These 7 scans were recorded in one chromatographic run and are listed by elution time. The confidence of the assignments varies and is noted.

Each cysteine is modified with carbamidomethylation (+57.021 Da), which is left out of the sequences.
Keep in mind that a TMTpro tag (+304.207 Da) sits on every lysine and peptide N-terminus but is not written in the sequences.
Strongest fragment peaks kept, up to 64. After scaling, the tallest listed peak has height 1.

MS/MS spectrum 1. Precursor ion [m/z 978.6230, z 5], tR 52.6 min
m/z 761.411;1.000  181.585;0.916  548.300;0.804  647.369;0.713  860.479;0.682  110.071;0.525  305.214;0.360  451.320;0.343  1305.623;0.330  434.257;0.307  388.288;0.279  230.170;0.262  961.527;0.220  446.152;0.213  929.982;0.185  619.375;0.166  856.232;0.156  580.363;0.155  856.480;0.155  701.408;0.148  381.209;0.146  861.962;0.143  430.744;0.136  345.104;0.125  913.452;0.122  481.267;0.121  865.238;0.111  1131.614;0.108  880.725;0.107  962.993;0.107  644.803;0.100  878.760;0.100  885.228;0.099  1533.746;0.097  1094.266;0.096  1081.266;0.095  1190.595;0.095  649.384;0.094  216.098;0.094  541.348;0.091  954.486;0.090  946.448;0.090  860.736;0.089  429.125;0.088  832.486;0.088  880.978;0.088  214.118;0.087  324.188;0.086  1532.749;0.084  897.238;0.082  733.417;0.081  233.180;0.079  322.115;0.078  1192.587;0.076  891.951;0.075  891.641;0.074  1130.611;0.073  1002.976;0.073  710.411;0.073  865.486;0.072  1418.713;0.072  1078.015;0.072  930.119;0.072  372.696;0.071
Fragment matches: 451.320 -> y1, 580.363 -> y2, 434.257 -> b1, 548.300 -> b2, 647.369 -> b3, 761.411 -> b4, 860.479 -> b5, 961.527 -> b6, 1190.595 -> b8, 1305.623 -> b9, 1418.713 -> b10, 1532.749 -> b11, 891.951 -> b13^2+, 649.384 -> y3-H3PO4, 541.348 -> y4-H3PO4^2+, 710.411 -> y7-H3PO4^2+, 619.375 -> a3, 733.417 -> a4, 832.486 -> a5, 214.118 -> NV internal, 216.098 -> TN internal, 345.104 -> NDD internal, 446.152 -> TNDD internal, 110.071 -> imm. H, 305.214 -> cleaved tag, 1533.746 -> b11 M+1
Peptide call: ENVNVTNDDINIHSM(ox)VS(ph)NHHS(ph)DHS(ph)DHSNKS(ph)EK, 0.20 or ENVNVTNDDINIHS(ph)M(ox)VSNHHS(ph)DHS(ph)DHSNKS(ph)EK, 0.20 or ENVNVTNDDINIHS(ph)M(ox)VS(ph)NHHS(ph)DHSDHSNKS(ph)EK, 0.15 or ENVNVTNDDINIHS(ph)M(ox)VS(ph)NHHSDHS(ph)DHSNKS(ph)EK, 0.15
Too few site-determining ions to place the modification firmly.

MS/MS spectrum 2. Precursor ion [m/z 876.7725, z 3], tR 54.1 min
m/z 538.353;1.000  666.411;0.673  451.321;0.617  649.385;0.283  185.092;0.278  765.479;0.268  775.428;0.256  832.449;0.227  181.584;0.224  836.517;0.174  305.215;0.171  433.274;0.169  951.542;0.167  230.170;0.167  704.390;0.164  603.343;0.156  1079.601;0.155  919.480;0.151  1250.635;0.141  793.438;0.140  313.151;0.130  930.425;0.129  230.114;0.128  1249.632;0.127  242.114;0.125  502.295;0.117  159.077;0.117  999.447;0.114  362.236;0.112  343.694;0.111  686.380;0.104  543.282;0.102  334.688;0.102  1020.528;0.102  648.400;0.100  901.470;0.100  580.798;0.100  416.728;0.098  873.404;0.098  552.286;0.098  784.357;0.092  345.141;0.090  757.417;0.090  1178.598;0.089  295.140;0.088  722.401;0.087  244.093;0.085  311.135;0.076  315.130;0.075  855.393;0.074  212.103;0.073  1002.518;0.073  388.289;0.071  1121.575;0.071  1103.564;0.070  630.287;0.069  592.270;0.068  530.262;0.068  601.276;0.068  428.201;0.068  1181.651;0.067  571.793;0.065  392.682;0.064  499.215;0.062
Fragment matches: 451.321 -> y1, 538.353 -> y2, 666.411 -> y3, 765.479 -> y4, 836.517 -> y5, 951.542 -> y6, 1079.601 -> y8, 362.236 -> b1, 433.274 -> b2, 873.404 -> b6, 930.425 -> b7, 648.400 -> y3-H2O, 649.385 -> y3-NH3, 502.295 -> b3-H2O, 603.343 -> b4-H2O, 704.390 -> b5-H3PO4, 784.357 -> b5-H2O, 775.428 -> b6-H3PO4, 855.393 -> b6-H2O, 832.449 -> b7-H3PO4, 919.480 -> b8-H3PO4, 999.447 -> b8-H2O, 1020.528 -> b9-H3PO4, 1121.575 -> b10-H3PO4, 1178.598 -> b11-H3PO4, 1249.632 -> b12-H3PO4, 159.077 -> AS internal, 212.103 -> TGA-H2O internal, 230.114 -> TGA internal, 244.093 -> GAN(deam) internal, 315.130 -> GAN(deam)A internal, 345.141 -> TGAN(deam) internal, 305.215 -> cleaved tag, 1250.635 -> b12-H3PO4 M+1
Peptide call: GASTT(ph)AGSTTGATTGAN(deam)AVQSK, 0.85
Theoretical neutral mass: 2627.2937 Da
Intensity explained: 68%
Protein's organism: Plasmodium falciparum
Residues the ladder does not order: S3-A6, S8-T14, G15-A16

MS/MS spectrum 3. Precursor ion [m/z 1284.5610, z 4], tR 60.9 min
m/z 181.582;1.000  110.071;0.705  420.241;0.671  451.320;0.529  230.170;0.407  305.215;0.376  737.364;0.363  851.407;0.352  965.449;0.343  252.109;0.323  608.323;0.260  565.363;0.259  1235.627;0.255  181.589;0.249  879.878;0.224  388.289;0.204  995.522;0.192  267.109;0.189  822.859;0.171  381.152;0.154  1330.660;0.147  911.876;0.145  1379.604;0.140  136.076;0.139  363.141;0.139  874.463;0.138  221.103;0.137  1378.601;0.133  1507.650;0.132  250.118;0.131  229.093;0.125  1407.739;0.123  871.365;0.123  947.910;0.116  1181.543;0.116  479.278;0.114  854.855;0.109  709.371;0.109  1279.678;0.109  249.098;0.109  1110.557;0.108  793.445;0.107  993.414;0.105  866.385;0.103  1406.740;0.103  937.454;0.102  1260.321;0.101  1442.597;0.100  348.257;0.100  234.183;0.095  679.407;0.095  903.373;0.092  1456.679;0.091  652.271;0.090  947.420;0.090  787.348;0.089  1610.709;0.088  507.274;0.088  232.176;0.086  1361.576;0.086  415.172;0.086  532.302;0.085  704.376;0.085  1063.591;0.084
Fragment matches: 451.320 -> y1, 565.363 -> y2, 679.407 -> y3, 793.445 -> y4, 1063.591 -> y6, 532.302 -> y6^2+, 1406.740 -> y9, 874.463 -> y12^2+, 995.522 -> y14^2+, 420.241 -> b1, 507.274 -> b2, 608.323 -> b3, 737.364 -> b4, 851.407 -> b5, 965.449 -> b6, 1442.597 -> b10, 854.855 -> b12^2+, 911.876 -> b13^2+, 993.414 -> b14^2+, 1330.660 -> y21-NH3^2+, 1378.601 -> b10-CH4SO, 1507.650 -> b11-CH4SO, 479.278 -> a2, 709.371 -> a4, 937.454 -> a6, 229.093 -> NN internal, 249.098 -> EH-H2O internal, 252.109 -> HN internal, 267.109 -> EH internal, 363.141 -> EHN-H2O internal, 381.152 -> EHN internal, 415.172 -> HNY internal, 110.071 -> imm. H, 136.076 -> imm. Y, 305.215 -> cleaved tag, 1379.604 -> b10-CH4SO M+1, 1407.739 -> y9 M+1
Peptide call: DSTENNM(ox)NTDEHNYY(ph)NN(deam)GNISSNDLENNIQTNNRNNNK with an M+1 precursor, 0.30 or DSTENNM(ox)NTDEHNYY(ph)NNGNISSN(deam)DLENNIQTNNRNNNK with an M+1 precursor, 0.15 or DSTENNM(ox)NTDEHNYYNNGNIS(ph)SNDLENNIQTNNRNNNK with an M+2 precursor, 0.15 or DSTENNM(ox)NTDEHNYYNNGNISS(ph)NDLENNIQTNNRNNNK with an M+2 precursor, 0.15

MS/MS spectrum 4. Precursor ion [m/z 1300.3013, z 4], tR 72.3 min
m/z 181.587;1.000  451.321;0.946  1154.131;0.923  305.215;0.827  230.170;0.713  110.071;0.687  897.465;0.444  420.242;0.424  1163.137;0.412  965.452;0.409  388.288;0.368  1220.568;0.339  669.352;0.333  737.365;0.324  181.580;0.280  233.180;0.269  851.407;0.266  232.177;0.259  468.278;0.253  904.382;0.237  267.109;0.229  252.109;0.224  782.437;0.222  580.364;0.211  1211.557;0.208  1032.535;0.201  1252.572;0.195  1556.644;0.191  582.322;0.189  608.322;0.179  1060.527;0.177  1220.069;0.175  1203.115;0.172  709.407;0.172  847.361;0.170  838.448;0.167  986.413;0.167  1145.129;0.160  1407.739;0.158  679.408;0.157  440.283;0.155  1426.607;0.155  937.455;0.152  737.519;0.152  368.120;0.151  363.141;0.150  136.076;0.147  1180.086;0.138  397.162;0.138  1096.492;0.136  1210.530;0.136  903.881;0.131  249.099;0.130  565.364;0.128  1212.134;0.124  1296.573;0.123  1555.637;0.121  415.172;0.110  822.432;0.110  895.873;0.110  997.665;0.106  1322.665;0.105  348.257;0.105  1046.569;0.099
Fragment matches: 451.321 -> y1, 565.364 -> y2, 679.408 -> y3, 420.242 -> b1, 608.322 -> b3, 737.365 -> b4, 851.407 -> b5, 965.452 -> b6, 1096.492 -> b7, 1210.530 -> b8, 1426.607 -> b10, 903.881 -> b13^2+, 1046.569 -> y6-NH3, 937.455 -> a6, 368.120 -> IS(ph)S internal, 415.172 -> HNY internal, 110.071 -> imm. H, 136.076 -> imm. Y, 305.215 -> cleaved tag, 904.382 -> b13^2+ M+1
Peptide call: DSTENNMNTDEHNYY(ph)NN(deam)GNIS(ph)SNDLENNIQTNNRNNNK, 0.20 or DSTENNMNTDEHNYY(ph)NNGNIS(ph)SNDLENNIQTN(deam)NRNNNK, 0.10 or DSTENNMNTDEHNYYNNGNIS(ph)S(ph)NDLENNIQTNNRNNNK with an M+1 precursor, 0.05 or DSTENNMNTDEHNYY(ph)NNGNIS(ph)SNDLENNIQTNNRN(deam)NNK, 0.05

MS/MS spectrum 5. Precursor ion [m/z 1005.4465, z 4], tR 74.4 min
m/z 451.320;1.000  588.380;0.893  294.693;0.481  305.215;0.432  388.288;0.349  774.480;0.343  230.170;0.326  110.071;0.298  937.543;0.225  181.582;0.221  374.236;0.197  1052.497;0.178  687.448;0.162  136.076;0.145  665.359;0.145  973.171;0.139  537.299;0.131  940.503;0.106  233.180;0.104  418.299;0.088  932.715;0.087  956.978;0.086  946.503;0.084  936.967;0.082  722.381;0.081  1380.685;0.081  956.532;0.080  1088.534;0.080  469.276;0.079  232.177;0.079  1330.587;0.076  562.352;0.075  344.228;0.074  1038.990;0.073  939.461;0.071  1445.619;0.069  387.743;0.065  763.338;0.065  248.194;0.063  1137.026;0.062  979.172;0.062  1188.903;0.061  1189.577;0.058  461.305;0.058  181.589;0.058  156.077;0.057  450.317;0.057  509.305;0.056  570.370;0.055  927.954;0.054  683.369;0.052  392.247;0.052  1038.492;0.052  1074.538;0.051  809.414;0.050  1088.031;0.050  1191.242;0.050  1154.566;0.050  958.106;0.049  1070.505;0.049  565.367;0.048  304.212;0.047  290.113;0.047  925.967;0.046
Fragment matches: 451.320 -> y1, 588.380 -> y2, 294.693 -> y2^2+, 687.448 -> y3, 344.228 -> y3^2+, 774.480 -> y4, 387.743 -> y4^2+, 937.543 -> y5, 469.276 -> y5^2+, 763.338 -> b3, 570.370 -> y2-H2O, 537.299 -> b2-H3PO4, 665.359 -> b3-H3PO4, 722.381 -> b4-H3PO4, 809.414 -> b5-H3PO4, 1052.497 -> b7-H3PO4, 1330.587 -> b9-H3PO4, 1445.619 -> b10-H3PO4, 939.461 -> b11-H3PO4^2+, 1137.026 -> b14-H3PO4^2+, 562.352 -> KE internal, 110.071 -> imm. H, 136.076 -> imm. Y, 305.215 -> cleaved tag
Peptide call: S(ph)YQGSQDYDDKES(ph)VNS(ph)SSQQYSVHK, 0.20 or S(ph)YQGSQDYDDKES(ph)VNSS(ph)SQQYSVHK, 0.20 or S(ph)YQGSQDYDDKES(ph)VNSSS(ph)QQYSVHK, 0.20 or S(ph)YQGSQDYDDKESVNS(ph)S(ph)SQQYSVHK, 0.10
Too few site-determining ions to place the modification firmly.

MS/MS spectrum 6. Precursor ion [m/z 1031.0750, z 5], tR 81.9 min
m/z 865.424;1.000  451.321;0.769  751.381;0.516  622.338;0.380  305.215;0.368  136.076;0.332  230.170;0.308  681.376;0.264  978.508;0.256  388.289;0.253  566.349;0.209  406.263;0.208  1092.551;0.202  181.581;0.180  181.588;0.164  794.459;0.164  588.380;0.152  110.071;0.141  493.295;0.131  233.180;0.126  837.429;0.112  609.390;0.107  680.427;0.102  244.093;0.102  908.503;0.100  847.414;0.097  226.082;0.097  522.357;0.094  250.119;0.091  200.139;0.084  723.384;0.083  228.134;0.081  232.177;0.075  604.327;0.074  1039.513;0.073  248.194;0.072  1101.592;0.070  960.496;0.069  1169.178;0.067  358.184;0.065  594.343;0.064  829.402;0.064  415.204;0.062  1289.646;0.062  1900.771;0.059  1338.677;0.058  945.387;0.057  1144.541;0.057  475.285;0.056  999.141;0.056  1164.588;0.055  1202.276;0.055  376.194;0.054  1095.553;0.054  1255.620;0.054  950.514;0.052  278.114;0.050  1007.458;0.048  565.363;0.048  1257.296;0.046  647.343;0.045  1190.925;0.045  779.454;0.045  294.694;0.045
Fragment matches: 451.321 -> y1, 566.349 -> y2, 681.376 -> y3, 794.459 -> y4, 908.503 -> y5, 406.263 -> b1, 493.295 -> b2, 622.338 -> b3, 751.381 -> b4, 865.424 -> b5, 978.508 -> b6, 1092.551 -> b7, 1255.620 -> b8, 1169.178 -> y12-NH3^2+, 475.285 -> b2-H2O, 604.327 -> b3-H2O, 847.414 -> b5-H2O, 960.496 -> b6-H2O, 594.343 -> a3, 723.384 -> a4, 837.429 -> a5, 950.514 -> a6, 200.139 -> NI-CO internal, 226.082 -> EN-H2O internal, 228.134 -> NI internal, 244.093 -> EN internal, 250.119 -> NY-CO internal, 278.114 -> NY internal, 110.071 -> imm. H, 136.076 -> imm. Y, 305.215 -> cleaved tag
Peptide call: TSEENINYNS(ph)NNS(ph)NENS(ph)VQDKKSVEEHNIDDK, 0.20 or TSEENINYNS(ph)NNS(ph)NENSVQDKKS(ph)VEEHNIDDK, 0.20 or TSEENINYNS(ph)NNSNENS(ph)VQDKKS(ph)VEEHNIDDK, 0.20 or TSEENINYNSNNS(ph)NENS(ph)VQDKKS(ph)VEEHNIDDK, 0.15
Too few site-determining ions to place the modification firmly.

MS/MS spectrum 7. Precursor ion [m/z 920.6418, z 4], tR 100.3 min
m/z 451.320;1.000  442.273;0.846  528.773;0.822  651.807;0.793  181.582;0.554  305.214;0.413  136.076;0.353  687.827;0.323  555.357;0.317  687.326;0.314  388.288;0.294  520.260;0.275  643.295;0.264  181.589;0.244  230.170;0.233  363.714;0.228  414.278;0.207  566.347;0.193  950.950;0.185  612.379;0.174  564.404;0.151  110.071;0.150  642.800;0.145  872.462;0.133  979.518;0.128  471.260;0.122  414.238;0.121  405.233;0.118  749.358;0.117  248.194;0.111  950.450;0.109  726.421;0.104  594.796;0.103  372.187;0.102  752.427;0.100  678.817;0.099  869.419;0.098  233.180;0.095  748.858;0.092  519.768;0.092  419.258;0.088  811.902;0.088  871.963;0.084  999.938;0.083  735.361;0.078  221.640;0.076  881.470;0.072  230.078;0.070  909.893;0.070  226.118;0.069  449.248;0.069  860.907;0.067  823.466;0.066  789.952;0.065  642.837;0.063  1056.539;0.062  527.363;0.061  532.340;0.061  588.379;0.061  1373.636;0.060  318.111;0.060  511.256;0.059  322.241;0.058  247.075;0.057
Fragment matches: 451.320 -> y1, 566.347 -> y2, 752.427 -> y3, 442.273 -> b1, 221.640 -> b1^2+, 555.357 -> b2, 612.379 -> b3, 726.421 -> b4, 363.714 -> b4^2+, 414.238 -> b5^2+, 471.260 -> b6^2+, 1056.539 -> b7, 528.773 -> b7^2+, 651.807 -> b9^2+, 1373.636 -> b10, 687.326 -> b10^2+, 979.518 -> y6-H3PO4, 405.233 -> b5-H2O^2+, 519.768 -> b7-H2O^2+, 520.260 -> b7-NH3^2+, 642.800 -> b9-H2O^2+, 643.295 -> b9-NH3^2+, 678.817 -> b10-NH3^2+, 735.361 -> b11-NH3^2+, 950.450 -> b15-H2O^2+, 950.950 -> b15-NH3^2+, 414.278 -> a1, 527.363 -> a2, 230.078 -> ND internal, 247.075 -> DM internal, 318.111 -> MDA internal, 110.071 -> imm. H, 136.076 -> imm. Y, 305.214 -> cleaved tag, 687.827 -> b10^2+ M+1
Peptide call: HIGNTNDMDAIYNGPS(ph)DVS(ph)HGS(ph)TWDK, 0.45 or HIGNTNDMDAIYNGPS(ph)DVS(ph)HGST(ph)WDK, 0.20 or HIGNTNDMDAIY(ph)NGPSDVS(ph)HGS(ph)TWDK, 0.15 or HIGNTNDMDAIY(ph)NGPS(ph)DVSHGS(ph)TWDK, 0.10
Too few site-determining ions to place the modification firmly.
Protein's organism: Plasmodium falciparum

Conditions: Taxonomy: Plasmodium falciparum 3D7. The study examines how stimulation loop phosphorylation (T695) and cGMP binding regulate the Plasmodium falciparum cGMP-dependent protein kinase PKG during egress. Schizonts from a PKG-GFP control line and rapamycin-treated T695A and T695E mutant lines were synchronised with compound 2, released for 15 minutes, and profiled by TMTpro 18-plex phosphoproteomics. All conditions are mixed in each run. Saponin-lysed schizonts, urea extraction, LysC/trypsin digestion, TMTpro 18-plex labelling, SMOAC (TiO2 and Fe-NTA) phosphopeptide enrichment, high-pH reversed-phase fractionation; nanoLC on 50 cm EASY-Spray column, Orbitrap DDA with HCD MS2 and SPS MS3. Enzyme: trypsin. Recorded with HCD fragmentation (instrument: Orbitrap Eclipse).